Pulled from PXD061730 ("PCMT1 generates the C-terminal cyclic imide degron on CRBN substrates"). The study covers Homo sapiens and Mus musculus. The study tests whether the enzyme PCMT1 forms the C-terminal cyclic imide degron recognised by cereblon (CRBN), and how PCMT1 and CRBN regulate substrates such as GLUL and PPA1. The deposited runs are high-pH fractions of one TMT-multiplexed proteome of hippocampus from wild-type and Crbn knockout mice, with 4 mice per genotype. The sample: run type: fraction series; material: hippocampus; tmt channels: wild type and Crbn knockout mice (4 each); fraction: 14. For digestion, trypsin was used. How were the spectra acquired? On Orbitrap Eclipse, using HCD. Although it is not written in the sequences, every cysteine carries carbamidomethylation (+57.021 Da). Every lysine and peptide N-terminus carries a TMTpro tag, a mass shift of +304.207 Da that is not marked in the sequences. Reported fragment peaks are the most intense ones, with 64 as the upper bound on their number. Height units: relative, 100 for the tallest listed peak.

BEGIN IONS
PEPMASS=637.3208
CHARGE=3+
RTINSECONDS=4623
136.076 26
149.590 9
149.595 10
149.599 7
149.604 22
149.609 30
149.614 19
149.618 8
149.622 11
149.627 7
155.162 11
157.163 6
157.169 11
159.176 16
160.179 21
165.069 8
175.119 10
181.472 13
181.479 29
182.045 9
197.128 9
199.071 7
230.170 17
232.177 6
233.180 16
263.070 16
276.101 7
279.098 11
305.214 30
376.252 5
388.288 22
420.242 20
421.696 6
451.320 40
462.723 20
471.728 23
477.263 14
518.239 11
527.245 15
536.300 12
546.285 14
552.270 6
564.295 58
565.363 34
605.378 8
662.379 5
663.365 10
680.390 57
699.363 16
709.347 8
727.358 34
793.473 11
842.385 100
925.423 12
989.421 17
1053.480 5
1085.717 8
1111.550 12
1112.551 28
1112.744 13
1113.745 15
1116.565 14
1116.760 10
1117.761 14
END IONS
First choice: DGSYDM(+15.99)QIDNK
How sure: 99%
Lower-ranked matches: none in contention
Chemical formula: C68[13C]14H130N16[15N]4O29S; Calculated monoisotopic mass: 1908.9384 Da; Share of listed intensity explained: 51%; Bond coverage: 10 of 10; Observed mass: 1908.941 Da; Order not fixed by the main ion series: none
Explained peaks:
* 136.076 = imm. Y
* 263.070 = int. DM(+15.99)
* 276.101 = int. M(+15.99)Q
* 279.098 = int. YD
* 305.214 = cleaved tag
* 420.242 = b1
* 451.320 = y1
* 477.263 = b2
* 536.300 = a3
* 546.285 = b3-H2O
* 564.295 = b3
* 565.363 = y2
* 662.379 = y3-H2O
* 663.365 = y3-NH3
* 680.390 = y3
* 699.363 = a4
* 709.347 = b4-H2O
* 727.358 = b4
* 793.473 = y4
* 842.385 = b5
* 925.423 = b6-CH4SO
* 989.421 = b6
* 1053.480 = b7-CH4SO